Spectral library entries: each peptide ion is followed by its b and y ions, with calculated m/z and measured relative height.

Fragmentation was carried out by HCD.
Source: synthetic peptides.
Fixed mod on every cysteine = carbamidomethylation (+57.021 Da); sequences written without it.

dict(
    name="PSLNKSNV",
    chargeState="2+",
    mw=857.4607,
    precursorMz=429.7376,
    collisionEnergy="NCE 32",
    ions=[(118.086,360,"y_1"),(185.092,749,"b_2"),(232.129,150,"y_2"),(298.176,150,"b_3"),(314.177,70,"b_6++"),(371.198,100,"b_7++"),(447.256,529,"y_4"),(540.314,150,"b_5"),(561.299,579,"y_5"),(674.383,400,"y_6"),(741.389,130,"b_7"),(761.415,999,"y_7")]
)

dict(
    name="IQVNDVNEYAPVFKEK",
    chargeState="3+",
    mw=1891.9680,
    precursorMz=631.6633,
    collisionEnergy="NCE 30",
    ions=[(147.113,40,"y_1"),(242.150,659,"b_2"),(276.155,30,"y_2"),(341.218,90,"b_3"),(374.224,290,"y_6++"),(404.250,90,"y_3"),(409.742,70,"y_7++"),(491.274,40,"y_8++"),(551.319,200,"y_4"),(570.288,120,"b_5"),(612.817,70,"y_10++"),(650.387,40,"y_5"),(662.351,110,"y_11++"),(669.357,110,"b_6"),(719.864,60,"y_12++"),(747.440,999,"y_6"),(776.886,260,"y_13++"),(783.400,100,"b_7"),(818.477,380,"y_7"),(826.420,579,"y_14++"),(890.449,100,"y_15++"),(912.442,210,"b_8"),(981.540,320,"y_8"),(1110.583,120,"y_9"),(1224.626,220,"y_10"),(1323.694,40,"y_11")]
)

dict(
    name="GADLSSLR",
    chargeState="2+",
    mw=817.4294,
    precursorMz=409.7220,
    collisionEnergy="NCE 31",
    ions=[(129.066,370,"b_2"),(175.119,320,"y_1"),(244.093,390,"b_3"),(288.203,50,"y_2"),(375.235,210,"y_3"),(462.267,999,"y_4"),(575.351,410,"y_5"),(690.378,539,"y_6")]
)

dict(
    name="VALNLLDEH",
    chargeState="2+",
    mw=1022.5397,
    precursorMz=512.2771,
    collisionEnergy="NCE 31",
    ions=[(156.077,649,"y_1"),(171.113,999,"b_2"),(284.197,170,"b_3"),(285.119,400,"y_2"),(313.661,10,"y_5++"),(370.682,30,"y_6++"),(398.240,120,"b_4"),(400.146,649,"y_3"),(427.224,100,"y_7++"),(462.743,10,"y_8++"),(511.324,60,"b_5"),(513.230,749,"y_4"),(626.314,579,"y_5"),(740.357,909,"y_6"),(853.441,699,"y_7"),(924.479,370,"y_8")]
)